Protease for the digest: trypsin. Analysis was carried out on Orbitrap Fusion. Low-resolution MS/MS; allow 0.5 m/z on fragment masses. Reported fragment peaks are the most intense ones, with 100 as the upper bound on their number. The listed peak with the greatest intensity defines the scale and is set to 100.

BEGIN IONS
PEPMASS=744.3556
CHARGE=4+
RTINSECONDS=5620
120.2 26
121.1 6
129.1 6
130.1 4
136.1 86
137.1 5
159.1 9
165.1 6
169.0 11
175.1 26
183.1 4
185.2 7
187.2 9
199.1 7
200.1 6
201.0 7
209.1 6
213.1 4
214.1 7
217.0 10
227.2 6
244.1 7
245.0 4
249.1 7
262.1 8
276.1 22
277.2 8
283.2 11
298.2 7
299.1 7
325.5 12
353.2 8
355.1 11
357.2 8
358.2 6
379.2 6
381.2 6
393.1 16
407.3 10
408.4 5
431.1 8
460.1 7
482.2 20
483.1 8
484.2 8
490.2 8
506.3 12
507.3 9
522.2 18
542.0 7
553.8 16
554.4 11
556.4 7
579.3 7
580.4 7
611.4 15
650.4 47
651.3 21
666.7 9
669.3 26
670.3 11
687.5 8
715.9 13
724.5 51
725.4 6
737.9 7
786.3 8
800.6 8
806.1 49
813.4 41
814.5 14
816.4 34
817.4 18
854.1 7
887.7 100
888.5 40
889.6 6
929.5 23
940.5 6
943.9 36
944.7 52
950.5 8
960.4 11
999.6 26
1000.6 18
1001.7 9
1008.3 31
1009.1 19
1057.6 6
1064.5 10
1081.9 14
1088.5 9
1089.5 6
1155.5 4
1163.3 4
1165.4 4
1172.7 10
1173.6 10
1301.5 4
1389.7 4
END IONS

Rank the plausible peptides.
1. HAGDTPAYFQLYYPEDRDLAESFIR, probability 0.99

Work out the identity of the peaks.
imm F at 120.2, imm Y at 136.1, y1 at 175.1, b2 at 209.1, b4 at 381.2, b8²⁺ at 407.3, b5 at 482.2, b5 M+1 at 483.1, y4 at 522.2, y9²⁺ at 553.8, b6 at 579.3, y10²⁺ at 611.4, b7 at 650.4, y12²⁺ at 724.5, y13²⁺ at 806.1, b8 at 813.4, b8 M+1 at 814.5, y14²⁺ at 887.7, y15²⁺ at 943.9, y8 at 950.5, b9 at 960.4, y16²⁺ at 1008.3, y17²⁺ at 1081.9, b10 at 1088.5, b10 M+1 at 1089.5, y18²⁺ at 1163.3

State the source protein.
L-lactate 2-monooxygenase (MSMEI_3870, I7FNP4), residues 142 to 166.

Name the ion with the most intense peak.
The identity of the m/z 887.7 peak is y14²⁺: the last 14 residues (YYPEDRDLAESFIR), charge 2+.

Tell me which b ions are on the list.
b2, b4, b5, b6, b7, b8, b9 and b10.

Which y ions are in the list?
y1, y4, y8, y9, y10, y12, y13, y14, y15, y16, y17 and y18.